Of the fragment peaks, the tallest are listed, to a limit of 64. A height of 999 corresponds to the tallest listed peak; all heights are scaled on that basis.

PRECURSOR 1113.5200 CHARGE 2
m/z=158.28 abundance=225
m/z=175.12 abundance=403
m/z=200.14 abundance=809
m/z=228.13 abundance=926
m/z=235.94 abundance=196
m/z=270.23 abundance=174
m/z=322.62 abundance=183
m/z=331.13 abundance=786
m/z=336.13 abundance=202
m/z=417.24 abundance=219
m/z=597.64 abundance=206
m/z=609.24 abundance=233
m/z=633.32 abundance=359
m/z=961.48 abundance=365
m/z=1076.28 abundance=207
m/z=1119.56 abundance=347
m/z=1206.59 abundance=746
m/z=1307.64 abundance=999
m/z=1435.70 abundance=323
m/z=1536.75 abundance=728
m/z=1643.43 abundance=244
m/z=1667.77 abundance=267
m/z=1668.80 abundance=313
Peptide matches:
  NISQDMTQTSGTNLTSEELR via the M+1 peak (0.85)
Modifications: none; Calculated mass: 2224.0278 Da; Matched intensity: 77%; Backbone bonds with an ion: 11 of 19
Fragment annotation:
y1 175.12
a2 200.14
b2 228.13
SQD internal 331.13
y3 417.24
y5 633.32
y8 961.48
y10 1119.56
y11 1206.59
y12 1307.64
y13 1435.70
y14 1536.75
y15 1667.77

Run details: Material from Homo sapiens was analysed. Experimental condition: material: erythroid cells differentiated from umbilical cord blood; fraction: SCX fraction 2; method: label-free, Q Exactive. The peptides result from digestion with trypsin. Fragmented by HCD.